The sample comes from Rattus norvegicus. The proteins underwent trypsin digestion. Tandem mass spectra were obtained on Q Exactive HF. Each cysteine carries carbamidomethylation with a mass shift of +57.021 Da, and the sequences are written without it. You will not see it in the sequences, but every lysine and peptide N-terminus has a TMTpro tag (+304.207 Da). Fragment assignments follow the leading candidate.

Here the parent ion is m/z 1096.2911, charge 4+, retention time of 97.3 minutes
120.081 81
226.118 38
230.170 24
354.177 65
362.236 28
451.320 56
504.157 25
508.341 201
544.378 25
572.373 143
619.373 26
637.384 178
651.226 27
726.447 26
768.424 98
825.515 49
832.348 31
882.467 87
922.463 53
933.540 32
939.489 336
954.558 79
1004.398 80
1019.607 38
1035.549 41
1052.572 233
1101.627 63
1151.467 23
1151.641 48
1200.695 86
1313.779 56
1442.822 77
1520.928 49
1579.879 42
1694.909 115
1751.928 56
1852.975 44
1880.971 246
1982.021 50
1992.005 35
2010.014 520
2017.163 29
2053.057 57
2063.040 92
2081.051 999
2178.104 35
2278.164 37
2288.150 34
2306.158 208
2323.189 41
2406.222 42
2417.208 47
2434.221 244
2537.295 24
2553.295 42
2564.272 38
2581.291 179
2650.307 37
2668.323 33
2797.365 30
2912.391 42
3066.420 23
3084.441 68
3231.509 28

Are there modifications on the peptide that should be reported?
No modifications to list.

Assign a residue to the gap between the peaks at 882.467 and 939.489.
Gap of 57.022 observed, consistent with residue mass 57.021 for glycine (G).

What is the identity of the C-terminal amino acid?
Lysine [K].

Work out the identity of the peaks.
120.081 imm F, 226.118 internal-PQ, 354.177 internal-PQQ, 362.236 b1+, 451.320 y1+, 508.341 y2+, 544.378 a3+, 572.373 b3+, 619.373 y3-H2O+, 637.384 y3+, 726.447 b5+, 768.424 y4+, 825.515 b6+, 882.467 y5+, 922.463 y6-NH3+, 939.489 y6+, 954.558 b7+, 1035.549 y7-NH3+, 1052.572 y7+, 1101.627 b8+, 1151.641 y8+, 1200.695 b9+, 1313.779 b10+, 1442.822 b11+, 1579.879 b12+, 1694.909 b13+, 1751.928 b14+, 1852.975 a15+, 1880.971 b15+, 1982.021 a16+, 1992.005 b16-H2O+, 2010.014 b16+, 2053.057 a17+, 2063.040 b17-H2O+, 2081.051 b17+, 2178.104 b18+, 2278.164 a19+, 2288.150 b19-H2O+, 2306.158 b19+, 2406.222 a20+, 2417.208 b20-NH3+, 2434.221 b20+, 2553.295 a21+, 2564.272 b21-NH3+, 2581.291 b21+, 2650.307 b22-H2O+, 2668.323 b22+, 2797.365 b23+, 2912.391 b24+, 3066.420 b26-H2O+, 3084.441 b26+, 3231.509 b27+

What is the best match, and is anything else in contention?
GPLPGVEFVLEHDGEEAPQQFSEDGDFVIGNMEGK
Confidence: near certain
Close rivals: none

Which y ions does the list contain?
y1, y2, y3, y4, y5, y6, y7 and y8.